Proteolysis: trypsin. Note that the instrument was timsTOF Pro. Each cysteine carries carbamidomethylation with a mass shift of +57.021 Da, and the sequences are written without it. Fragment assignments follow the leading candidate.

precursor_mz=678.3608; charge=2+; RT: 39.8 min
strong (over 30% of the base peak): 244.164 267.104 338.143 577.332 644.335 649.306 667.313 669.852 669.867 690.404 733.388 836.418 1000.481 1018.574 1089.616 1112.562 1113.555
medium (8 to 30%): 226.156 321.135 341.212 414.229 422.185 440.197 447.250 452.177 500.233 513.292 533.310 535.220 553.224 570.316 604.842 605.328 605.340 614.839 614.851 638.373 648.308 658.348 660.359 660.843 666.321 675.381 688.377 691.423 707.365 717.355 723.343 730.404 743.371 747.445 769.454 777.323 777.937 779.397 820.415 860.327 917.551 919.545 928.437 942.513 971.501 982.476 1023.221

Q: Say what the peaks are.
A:
| m/z | ion |
|---|---|
| 244.164 | y2 |
| 577.332 | y5 |
| 690.404 | y6 |
| 917.551 | y8 |
| 1018.574 | y9 |
| 1089.616 | y10 |
| 267.104 | b2 |
| 338.143 | b3 |
| 553.224 | b5 |
| 666.321 | b6 |
| 779.397 | b7 |
| 836.418 | b8 |
| 1112.562 | b10 |
| 605.328 | b11^2 |
| 604.842 | y11-H2O^2 |
| 605.340 | y11-NH3^2 |
| 535.220 | b5-H2O |
| 648.308 | b6-H2O |
| 649.306 | b6-NH3 |
| 982.476 | b9-NH3 |
| 669.852 | parent-NH3^2 |

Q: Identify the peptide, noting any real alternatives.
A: {"EHATNLLGYLPK": "almost certain, 99%"}

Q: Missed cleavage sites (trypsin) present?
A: It has none.

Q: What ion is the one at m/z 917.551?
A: At m/z 917.551: y8, corresponding to the last 8 residues (NLLGYLPK), charge 1+.